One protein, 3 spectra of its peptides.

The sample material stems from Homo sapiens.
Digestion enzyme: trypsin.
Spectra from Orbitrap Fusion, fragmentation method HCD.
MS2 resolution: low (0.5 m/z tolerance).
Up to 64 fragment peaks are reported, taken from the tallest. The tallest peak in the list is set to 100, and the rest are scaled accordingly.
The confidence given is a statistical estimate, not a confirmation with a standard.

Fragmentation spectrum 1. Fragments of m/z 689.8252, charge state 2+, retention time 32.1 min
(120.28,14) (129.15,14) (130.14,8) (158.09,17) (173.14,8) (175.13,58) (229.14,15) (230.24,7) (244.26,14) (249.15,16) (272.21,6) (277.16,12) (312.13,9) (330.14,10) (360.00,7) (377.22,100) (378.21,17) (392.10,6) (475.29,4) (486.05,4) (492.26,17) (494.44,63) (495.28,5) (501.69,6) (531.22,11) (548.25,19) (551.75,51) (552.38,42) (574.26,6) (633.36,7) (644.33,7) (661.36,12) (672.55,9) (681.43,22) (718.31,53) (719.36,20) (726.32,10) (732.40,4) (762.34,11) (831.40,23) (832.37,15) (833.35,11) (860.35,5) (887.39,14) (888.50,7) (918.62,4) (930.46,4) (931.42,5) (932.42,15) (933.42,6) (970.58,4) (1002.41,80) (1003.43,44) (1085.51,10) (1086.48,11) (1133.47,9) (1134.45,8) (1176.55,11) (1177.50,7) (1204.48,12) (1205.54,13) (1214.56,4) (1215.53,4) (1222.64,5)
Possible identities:
1. FEDRLPEDMAR | very high, 99%
Labelled peaks:
- 377.22: y3
- 1002.41: b8
- 494.44: y8++
- 175.13: y1
- 718.31: y6
- 551.75: y9++
- 1003.43: b8 iso1
- 831.40: y7
- 719.36: y6 iso1
- 548.25: b4
- 158.09: y1-NH3
- 378.21: y3 iso1
- 492.26: y4
- 249.15: a2
- 832.37: y7 iso1
- 229.14: y2-NH3
- 887.39: b7
- 1204.48: b10
- 661.36: b5
- 277.16: b2
- 1176.55: a10
- 531.22: b4-NH3
- 1085.51: y9-NH3
- 1133.47: b9
- 1134.45: b9 iso1
- 633.36: a5
- 888.50: b7 iso1
- 644.33: b5-NH3
- 392.10: b3
- 501.69: b8++
- 1214.56: y10-NH3
- 970.58: y8-NH3
- 475.29: y4-NH3
- 1215.53: y10-NH3 iso1

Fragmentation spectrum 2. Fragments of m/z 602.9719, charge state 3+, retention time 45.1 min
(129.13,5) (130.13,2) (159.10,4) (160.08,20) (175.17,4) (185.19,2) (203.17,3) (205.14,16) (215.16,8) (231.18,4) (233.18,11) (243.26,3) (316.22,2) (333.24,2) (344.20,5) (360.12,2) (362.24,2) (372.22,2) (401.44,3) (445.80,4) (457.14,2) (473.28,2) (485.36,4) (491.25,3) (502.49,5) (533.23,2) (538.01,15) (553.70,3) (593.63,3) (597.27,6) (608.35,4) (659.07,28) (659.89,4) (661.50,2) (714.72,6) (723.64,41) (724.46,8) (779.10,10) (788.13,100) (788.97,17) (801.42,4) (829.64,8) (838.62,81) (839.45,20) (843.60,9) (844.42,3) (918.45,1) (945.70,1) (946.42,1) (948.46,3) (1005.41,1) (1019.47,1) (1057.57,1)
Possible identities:
1. MTEELEALRNSSLGTR | very high, 99%
Labelled peaks:
- 788.13: y14++
- 838.62: y15++
- 723.64: y13++
- 659.07: y12++
- 205.14: a2
- 538.01: y10++
- 233.18: b2
- 779.10: y14-H2O++
- 215.16: b2-H2O
- 829.64: y15-H2O++
- 597.27: precursor-H2O+++
- 344.20: b3-H2O
- 502.49: y9++
- 445.80: y8++
- 175.17: y1
- 491.25: b4
- 533.23: y5
- 333.24: y3
- 473.28: b4-H2O
- 362.24: b3

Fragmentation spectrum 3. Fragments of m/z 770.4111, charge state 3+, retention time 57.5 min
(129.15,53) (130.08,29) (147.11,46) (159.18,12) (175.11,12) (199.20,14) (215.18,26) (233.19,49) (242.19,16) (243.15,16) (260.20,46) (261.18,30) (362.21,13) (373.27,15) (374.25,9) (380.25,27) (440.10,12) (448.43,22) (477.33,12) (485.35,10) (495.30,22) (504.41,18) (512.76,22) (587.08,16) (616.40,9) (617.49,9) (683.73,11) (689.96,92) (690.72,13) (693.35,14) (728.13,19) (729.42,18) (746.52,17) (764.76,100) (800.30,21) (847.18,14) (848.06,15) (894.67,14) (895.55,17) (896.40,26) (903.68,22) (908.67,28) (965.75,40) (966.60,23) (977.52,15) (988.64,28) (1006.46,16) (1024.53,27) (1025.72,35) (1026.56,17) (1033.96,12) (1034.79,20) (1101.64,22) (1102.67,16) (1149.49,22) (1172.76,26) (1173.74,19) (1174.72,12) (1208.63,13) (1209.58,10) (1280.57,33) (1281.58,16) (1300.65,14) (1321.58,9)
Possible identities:
1. ELHDSEGQQLALNKEIMILK | very high, 99%
Labelled peaks:
- 764.76: precursor-H2O+++
- 689.96: y18+++
- 129.15: y1-H2O
- 147.11: y1
- 260.20: y2
- 965.75: y17++
- 1025.72: b18++
- 988.64: y8
- 380.25: b3
- 1024.53: b9
- 896.40: b8
- 215.18: a2
- 1172.76: y10
- 512.76: b9++
- 495.30: b4
- 1101.64: y9
- 903.68: b16++
- 800.30: y14++
- 1173.74: y10 iso1
- 729.42: y6-NH3
- 504.41: y4
- 746.52: y6
- 587.08: y10++
- 242.19: y2-H2O
- 1102.67: y9 iso1
- 1006.46: b9-H2O
- 373.27: y3
- 894.67: b16-H2O++
- 847.18: b15++
- 693.35: b6-H2O
- 362.21: b3-H2O
- 1208.63: b11
- 1033.96: y18++
- 477.33: b4-H2O
- 1209.58: b11 iso1
- 1321.58: b12
- 617.49: y5

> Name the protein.
Serine/threonine-protein kinase MRCK alpha (CDC42BPA, Q5VT25).